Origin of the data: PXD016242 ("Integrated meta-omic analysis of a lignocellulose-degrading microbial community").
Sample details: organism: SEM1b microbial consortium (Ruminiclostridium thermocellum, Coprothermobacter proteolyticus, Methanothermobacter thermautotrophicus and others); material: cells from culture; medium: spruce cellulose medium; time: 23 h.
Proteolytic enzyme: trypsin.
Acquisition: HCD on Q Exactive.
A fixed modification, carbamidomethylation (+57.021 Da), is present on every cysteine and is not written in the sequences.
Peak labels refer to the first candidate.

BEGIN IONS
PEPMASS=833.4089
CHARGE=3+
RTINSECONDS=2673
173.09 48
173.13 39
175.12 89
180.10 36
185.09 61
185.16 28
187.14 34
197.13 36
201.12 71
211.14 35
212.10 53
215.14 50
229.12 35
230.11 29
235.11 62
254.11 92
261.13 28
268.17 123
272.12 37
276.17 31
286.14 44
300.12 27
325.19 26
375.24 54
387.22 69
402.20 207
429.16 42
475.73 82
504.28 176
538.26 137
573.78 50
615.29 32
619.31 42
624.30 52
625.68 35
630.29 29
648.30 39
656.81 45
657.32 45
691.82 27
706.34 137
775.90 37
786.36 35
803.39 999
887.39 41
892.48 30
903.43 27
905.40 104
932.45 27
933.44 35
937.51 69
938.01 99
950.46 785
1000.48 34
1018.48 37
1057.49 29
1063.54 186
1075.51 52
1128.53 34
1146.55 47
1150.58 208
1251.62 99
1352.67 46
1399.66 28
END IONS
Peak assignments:
y1+ +R 175.12
y2+ +T 276.17
y3+ +V 375.24
y4+ +E 504.28
y5+ +D 619.31
y6+ +S 706.34
y7+ +P 803.39
y7++ 402.20
y8+ +F 950.46
y8++ 475.73
y9+ +I 1063.54
y10+ +S 1150.58
y11+ +T 1251.62
y12+ +T 1352.67
b2+ +AT 173.09
b4+ +IT 387.22
b6+ +NM[Oxidation] 648.30
b9+ +GAE 905.40
b10+ +L 1018.48
b11+ +G 1075.51
b12+ +A 1146.55
y7-NH3+ 786.36
y8-H2O+ 932.45
y8-NH3+ 933.44
b3-H2O+ 268.17
b6-H2O+ 630.29
b9-H2O+ 887.39
b10-H2O+ 1000.48
b11-H2O+ 1057.49
b12-H2O+ 1128.53
internal-SI-CO 173.13
internal-PS 185.09
internal-TI-CO 187.14
internal-TI-H2O 197.13
internal-SI 201.12
internal-GAT-H2O 212.10
internal-TI 215.14
internal-EV 229.12
internal-GAT 230.11
internal-PSD 300.12
internal-PSDE 429.16
Assignment: ATITNM[Oxidation]GAELGATTSIFPSDEVTR
Estimated confidence: very high, 99%
Modified residues: oxidation on M6; Elemental formula: C105H172N28O40S; Precursor mass error: +1.7 ppm; Explained intensity: 80%; Backbone bonds with an ion: 18 of 23; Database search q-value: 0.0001; Observed mass: 2497.205 Da; Residues the ladder does not order: A1-T2, I3-T4, N5-M6, G7-E9